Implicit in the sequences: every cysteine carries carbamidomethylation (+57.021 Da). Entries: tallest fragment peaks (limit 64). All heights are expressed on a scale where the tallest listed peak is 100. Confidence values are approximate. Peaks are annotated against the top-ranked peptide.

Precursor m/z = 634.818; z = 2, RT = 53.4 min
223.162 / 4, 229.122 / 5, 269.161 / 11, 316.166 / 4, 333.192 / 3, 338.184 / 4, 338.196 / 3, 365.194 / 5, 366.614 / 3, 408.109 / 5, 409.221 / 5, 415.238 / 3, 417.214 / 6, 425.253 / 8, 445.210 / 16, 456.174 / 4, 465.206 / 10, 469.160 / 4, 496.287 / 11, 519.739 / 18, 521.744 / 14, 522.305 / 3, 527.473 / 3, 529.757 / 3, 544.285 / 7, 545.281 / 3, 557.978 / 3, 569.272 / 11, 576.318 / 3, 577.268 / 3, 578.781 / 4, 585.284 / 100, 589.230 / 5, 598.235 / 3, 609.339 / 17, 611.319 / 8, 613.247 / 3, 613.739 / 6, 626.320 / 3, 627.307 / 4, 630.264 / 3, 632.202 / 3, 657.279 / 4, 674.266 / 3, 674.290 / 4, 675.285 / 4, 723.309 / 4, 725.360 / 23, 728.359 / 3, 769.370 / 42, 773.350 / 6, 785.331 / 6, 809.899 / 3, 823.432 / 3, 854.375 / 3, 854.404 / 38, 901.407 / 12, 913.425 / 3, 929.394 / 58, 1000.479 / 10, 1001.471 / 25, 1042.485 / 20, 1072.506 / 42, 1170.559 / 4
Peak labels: y2+ +HL 269.161, y4+ +GV 425.253, y5+ +A 496.287, y6+ +D 611.319, y7+ +N 725.360, y8+ +E 854.404, y9+ +F 1001.471, y10+ +A 1072.506, y11++ +P 585.284, b4+ 415.238, b5+ +E 544.285, b7+ +ND 773.350, b9+ +AG 901.407, b10+ +V 1000.479, b11++ +H 569.272, PAF internal 316.166, AGVH internal 365.194, PAFE internal 445.210
Assignment: VPAFENDAGVHL [confident]
Mods: none | Intensity explained: 51% | Bonds covered: 11 of 11 | Termini: one end was not made by the enzyme

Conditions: The sample derives from Adineta vaga. Experimental condition: material: whole animal soluble protein extract. The enzyme used for digestion was trypsin. The instrument was timsTOF Pro.